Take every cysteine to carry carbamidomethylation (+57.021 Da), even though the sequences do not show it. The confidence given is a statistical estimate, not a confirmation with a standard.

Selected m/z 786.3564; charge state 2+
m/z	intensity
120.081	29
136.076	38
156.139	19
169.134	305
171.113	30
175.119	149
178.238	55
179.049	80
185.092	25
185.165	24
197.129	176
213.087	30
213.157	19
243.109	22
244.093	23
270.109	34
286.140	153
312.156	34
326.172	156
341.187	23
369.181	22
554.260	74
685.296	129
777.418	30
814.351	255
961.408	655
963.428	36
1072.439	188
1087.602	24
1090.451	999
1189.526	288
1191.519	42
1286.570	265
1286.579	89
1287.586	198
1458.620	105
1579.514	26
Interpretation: IGDPVEFEMTYDR
Confidence: secure, 99%
Chemical formula: C69H102N16O24S
Mass error: +0.6 ppm
Explained intensity: 80%
Bonds covered: 9 of 12
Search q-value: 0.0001
Peak identities: 120.081 -> immonium F; 136.076 -> immonium Y; 169.134 -> internal PV-CO; 171.113 -> b2; 175.119 -> y1; 185.092 -> internal DP-CO; 197.129 -> internal PV; 213.087 -> internal DP; 270.109 -> internal GDP; 286.140 -> b3; 312.156 -> internal DPV; 326.172 -> internal PVE; 554.260 -> y4; 685.296 -> y5; 961.408 -> y7; 1072.439 -> y8-H2O; 1090.451 -> y8; 1189.526 -> y9; 1286.570 -> y10; 1458.620 -> y12

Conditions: Species in the dataset: Spodoptera frugiperda and Trichoplusia ni. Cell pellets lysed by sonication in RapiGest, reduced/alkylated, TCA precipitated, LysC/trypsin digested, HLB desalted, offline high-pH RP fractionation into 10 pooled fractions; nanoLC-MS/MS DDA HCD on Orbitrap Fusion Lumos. Sample conditions: strain: High Five; material: cells; extract: tryptic peptides, high pH reversed-phase prefractionated; method: MaxQuant Andromeda peak list, HCD FTMS. The protease used was trypsin. Fragments with a clear isotope pattern were recalculated as singly charged ions.